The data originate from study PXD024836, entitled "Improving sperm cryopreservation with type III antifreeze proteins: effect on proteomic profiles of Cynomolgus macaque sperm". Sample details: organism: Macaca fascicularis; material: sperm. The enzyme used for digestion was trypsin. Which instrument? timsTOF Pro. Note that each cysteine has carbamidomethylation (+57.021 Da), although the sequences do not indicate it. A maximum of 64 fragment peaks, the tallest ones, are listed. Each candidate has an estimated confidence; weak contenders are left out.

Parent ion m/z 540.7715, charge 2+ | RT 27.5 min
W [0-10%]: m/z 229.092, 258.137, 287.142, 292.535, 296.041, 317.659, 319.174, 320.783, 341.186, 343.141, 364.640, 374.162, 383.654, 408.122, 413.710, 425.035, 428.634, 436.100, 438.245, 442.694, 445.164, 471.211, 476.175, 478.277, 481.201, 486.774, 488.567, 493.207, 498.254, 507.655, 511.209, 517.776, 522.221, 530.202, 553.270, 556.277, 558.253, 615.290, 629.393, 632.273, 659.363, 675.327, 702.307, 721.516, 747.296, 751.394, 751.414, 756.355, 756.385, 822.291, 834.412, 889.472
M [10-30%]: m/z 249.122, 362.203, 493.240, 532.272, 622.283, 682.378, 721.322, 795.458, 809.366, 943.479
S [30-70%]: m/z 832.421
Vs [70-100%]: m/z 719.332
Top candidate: TFLPEMSQK, probability 0.99
Modifications: none
Precursor error: -3.4 ppm
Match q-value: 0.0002
Precursor neutral mass: 1079.528 Da
Ions assigned: b6 (719.332); y7 (832.421); b3 (362.203); y5 (622.283); b2 (249.122); y4 (493.240); y6-17 (702.307); int EMSQ (476.175)